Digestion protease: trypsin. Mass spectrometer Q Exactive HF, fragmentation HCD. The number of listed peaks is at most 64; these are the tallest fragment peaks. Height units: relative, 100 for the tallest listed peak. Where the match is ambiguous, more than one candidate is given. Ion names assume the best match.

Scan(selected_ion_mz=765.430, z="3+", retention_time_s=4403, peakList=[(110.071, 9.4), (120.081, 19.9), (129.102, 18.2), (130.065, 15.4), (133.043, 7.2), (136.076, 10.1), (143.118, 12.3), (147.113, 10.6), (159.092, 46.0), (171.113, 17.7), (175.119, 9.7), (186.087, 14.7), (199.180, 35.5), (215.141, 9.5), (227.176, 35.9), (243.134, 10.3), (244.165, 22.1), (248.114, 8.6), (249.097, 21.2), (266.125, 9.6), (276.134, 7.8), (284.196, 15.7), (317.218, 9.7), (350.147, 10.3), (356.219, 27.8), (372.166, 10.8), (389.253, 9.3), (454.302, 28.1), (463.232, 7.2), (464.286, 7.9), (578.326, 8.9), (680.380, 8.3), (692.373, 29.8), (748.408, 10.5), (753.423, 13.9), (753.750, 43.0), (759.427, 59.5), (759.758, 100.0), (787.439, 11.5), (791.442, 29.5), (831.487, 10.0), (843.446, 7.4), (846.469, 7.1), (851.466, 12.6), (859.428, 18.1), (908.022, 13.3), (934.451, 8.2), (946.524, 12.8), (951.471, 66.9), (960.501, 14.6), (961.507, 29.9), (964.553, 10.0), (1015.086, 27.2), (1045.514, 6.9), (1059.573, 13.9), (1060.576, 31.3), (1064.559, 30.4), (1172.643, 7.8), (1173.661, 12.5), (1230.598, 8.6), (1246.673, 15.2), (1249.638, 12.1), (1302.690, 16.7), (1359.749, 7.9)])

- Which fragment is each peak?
  175.119 y1 | 389.253 y3 | 831.487 y7 | 946.524 y8 | 1246.673 y11 | 1359.749 y12 | 680.380 y12++ | 787.439 y14++ | 851.466 y15++ | 908.022 y16++ | 964.553 y17++ | 1015.086 y18++ | 266.125 b2 | 1060.576 b19++ | 248.114 b2-H2O | 249.097 b2-NH3 | 350.147 b3-NH3 | 463.232 b4-NH3 | 759.427 parent-H2O+++ | 759.758 parent-NH3+++ | 284.196 int. LLG | 110.071 imm H

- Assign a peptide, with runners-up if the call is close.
  QHTLLQTLLGDKDTLIDTLR 0.99
Further peaks fit a co-eluting peptide: LLEIVDEYVPLPK, 2+, precursor 764.44. Ions: 147.113 y1 | 227.176 b2 | 244.165 y2 | 356.219 b3 | 454.302 y4 | 960.501 y8 | 1059.573 y9